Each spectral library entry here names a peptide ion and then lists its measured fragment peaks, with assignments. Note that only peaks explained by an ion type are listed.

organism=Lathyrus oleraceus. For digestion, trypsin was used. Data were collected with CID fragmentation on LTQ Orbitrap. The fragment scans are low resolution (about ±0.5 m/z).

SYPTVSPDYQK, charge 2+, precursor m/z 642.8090
223.06	13	a2
251.04	12	b2
438.24	11	y3
508.93	121	y9-H2O^2+
517.89	999	y9^2+
530.23	43	b5-H2O
548.22	43	b5
599.31	20	y10^2+
617.24	25	b6-H2O
633.93	79	precursor-H2O^2+
737.33	142	y6
738.29	30	y6 isotope
836.37	21	y7
1034.43	71	y9
1035.45	23	y9 isotope
Probability: 0.99

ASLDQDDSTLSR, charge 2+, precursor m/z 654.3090
254.12	92	b3-H2O
262.16	292	y2
357.27	35	y3-H2O
369.15	43	b4-H2O
375.36	209	y3
387.25	203	b4
388.26	32	b4 isotope
452.38	108	y8-H2O^2+
461.38	121	y8^2+
476.31	222	y4
477.35	34	y4 isotope
497.25	125	b5-H2O
515.25	118	b5
516.19	32	b5 isotope
518.90	101	y9^2+
563.27	398	y5
564.35	67	y5 isotope
575.46	999	y10^2+
612.33	77	b6-H2O
618.83	159	y11^2+
630.31	180	b6
631.49	76	b6 isotope
645.19	703	precursor-H2O^2+
678.33	463	y6
679.39	99	y6 isotope
727.27	53	b7-H2O
745.24	159	b7
746.11	32	b7 isotope
775.35	39	y7-H2O
793.37	888	y7
794.39	237	y7 isotope
814.40	37	b8-H2O
832.27	69	b8
904.39	133	y8-NH3
915.45	52	b9-H2O
921.43	664	y8
922.42	188	y8 isotope
933.35	42	b9
1019.41	81	y9-NH3
1020.48	28	y9-NH3 isotope
1028.39	131	b10-H2O
1036.45	839	y9
1037.49	282	y9 isotope
1046.39	101	b10
1047.42	34	b10 isotope
1133.53	63	b11
1149.51	66	y10
1150.56	30	y10 isotope
Probability: 0.99